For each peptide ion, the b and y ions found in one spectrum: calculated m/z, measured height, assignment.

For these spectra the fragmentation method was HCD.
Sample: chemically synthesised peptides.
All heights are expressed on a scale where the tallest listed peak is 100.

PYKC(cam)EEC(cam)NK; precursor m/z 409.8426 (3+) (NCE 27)
mz 147.113 intens 35 = y1+
mz 404.171 intens 17 = b6++
mz 421.186 intens 12 = y3+
mz 484.202 intens 30 = y7++
mz 550.229 intens 28 = y4+
mz 565.734 intens 100 = y8++
mz 839.302 intens 55 = y6+

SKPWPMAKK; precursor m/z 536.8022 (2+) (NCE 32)
mz 147.113 intens 46 = y1+
mz 216.134 intens 35 = b2+
mz 275.208 intens 7 = y2+
mz 346.245 intens 6 = y3+
mz 429.239 intens 44 = y7++
mz 493.286 intens 9 = y8++
mz 574.338 intens 91 = y5+
mz 727.360 intens 4 = b6+
mz 760.417 intens 12 = y6+
mz 857.470 intens 100 = y7+

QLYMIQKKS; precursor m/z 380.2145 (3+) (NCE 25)
mz 106.050 intens 29 = y1+
mz 234.145 intens 11 = y2+
mz 242.150 intens 8 = b2+
mz 302.195 intens 19 = y5++
mz 362.240 intens 16 = y3+
mz 367.715 intens 55 = y6++
mz 405.213 intens 4 = b3+
mz 449.247 intens 100 = y7++
mz 490.298 intens 29 = y4+
mz 505.789 intens 12 = y8++
mz 517.297 intens 17 = b8++
mz 536.254 intens 2 = b4+
mz 603.382 intens 37 = y5+
mz 734.423 intens 13 = y6+
mz 897.486 intens 3 = y7+

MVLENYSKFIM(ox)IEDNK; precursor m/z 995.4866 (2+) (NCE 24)
mz 231.116 intens 50 = b2+
mz 261.156 intens 100 = y2+
mz 344.200 intens 26 = b3+
mz 376.183 intens 31 = y3+
mz 505.225 intens 72 = y4+
mz 618.309 intens 31 = y5+
mz 750.349 intens 40 = b6+
mz 759.369 intens 65 = y12++
mz 765.345 intens 53 = y6+
mz 823.890 intens 32 = y13++
mz 878.429 intens 31 = y7+
mz 880.432 intens 95 = y14++
mz 922.434 intens 27 = b15++
mz 1025.497 intens 29 = y8+
mz 1112.544 intens 36 = b9+
mz 1225.629 intens 42 = b10+
mz 1240.624 intens 42 = y10+
mz 1372.664 intens 36 = b11+
mz 1485.748 intens 37 = b12+
mz 1517.730 intens 28 = y12+
mz 1729.818 intens 60 = b14+

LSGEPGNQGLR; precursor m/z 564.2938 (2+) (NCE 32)
mz 175.119 intens 8 = y1+
mz 201.123 intens 39 = b2+
mz 258.145 intens 14 = b3+
mz 345.224 intens 9 = y3+
mz 371.204 intens 52 = y7++
mz 387.187 intens 32 = b4+
mz 507.752 intens 4 = y10++
mz 541.262 intens 4 = b6+
mz 644.347 intens 9 = y6+
mz 741.400 intens 100 = y7+
mz 927.464 intens 13 = y9+
mz 1014.496 intens 10 = y10+

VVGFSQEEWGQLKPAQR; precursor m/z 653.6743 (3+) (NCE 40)
mz 175.119 intens 88 = y1+
mz 199.144 intens 31 = b2+
mz 256.166 intens 19 = b3+
mz 303.178 intens 7 = y2+
mz 449.267 intens 10 = y8++
mz 471.267 intens 100 = y4+
mz 542.307 intens 13 = y9++
mz 599.362 intens 23 = y5+
mz 671.349 intens 8 = y11++
mz 712.446 intens 15 = y6+
mz 897.526 intens 37 = y8+
mz 1083.606 intens 14 = y9+
mz 1212.648 intens 11 = y10+
mz 1341.691 intens 10 = y11+